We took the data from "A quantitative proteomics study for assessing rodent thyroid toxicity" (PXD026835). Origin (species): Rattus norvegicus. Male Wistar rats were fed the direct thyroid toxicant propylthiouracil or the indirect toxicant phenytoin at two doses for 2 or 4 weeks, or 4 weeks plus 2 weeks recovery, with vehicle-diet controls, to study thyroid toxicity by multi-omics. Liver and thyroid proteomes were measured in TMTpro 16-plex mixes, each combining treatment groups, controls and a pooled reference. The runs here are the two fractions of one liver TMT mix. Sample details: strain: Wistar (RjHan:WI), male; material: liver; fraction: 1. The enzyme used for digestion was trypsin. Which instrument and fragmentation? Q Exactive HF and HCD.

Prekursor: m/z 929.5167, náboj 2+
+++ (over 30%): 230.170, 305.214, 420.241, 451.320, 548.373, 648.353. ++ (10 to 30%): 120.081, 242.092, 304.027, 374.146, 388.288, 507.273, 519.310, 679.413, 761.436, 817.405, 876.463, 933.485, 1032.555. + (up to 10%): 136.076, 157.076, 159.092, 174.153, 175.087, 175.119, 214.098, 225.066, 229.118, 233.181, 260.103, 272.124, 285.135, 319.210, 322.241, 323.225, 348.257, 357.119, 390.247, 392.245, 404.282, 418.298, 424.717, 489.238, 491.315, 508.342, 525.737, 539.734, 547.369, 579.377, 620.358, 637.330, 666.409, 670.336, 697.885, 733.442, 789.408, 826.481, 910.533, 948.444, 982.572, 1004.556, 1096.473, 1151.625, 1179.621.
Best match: (tmtpro)-DVEIN(deam)GVFMPK(tmtpro) (confidence 0.99)
PTMs: a TMTpro tag on the N-terminus, deamidation on N5 and a TMTpro tag on K11 | Molecular formula: C72[13C]14H138N14[15N]4O24S | Calculated mass: 1857.0203 Da | Matched intensity: 60% | Cleavages seen: 10 of 10 | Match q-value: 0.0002
Annotation:
120.08,imm F
229.12,int(VE)
272.12,int(N(deam)GV)
305.21,tag ion
392.25,a1+
420.24,b1+
451.32,y1+
491.32,a2+
519.31,b2+
548.37,y2+
620.36,a3+
648.35,b3+
679.41,y3+
733.44,a4+
761.44,b4+
826.48,y4+
876.46,b5+
933.49,b6+
982.57,y6+
1004.56,a7+
1032.56,b7+
1151.63,a8+
1179.62,b8+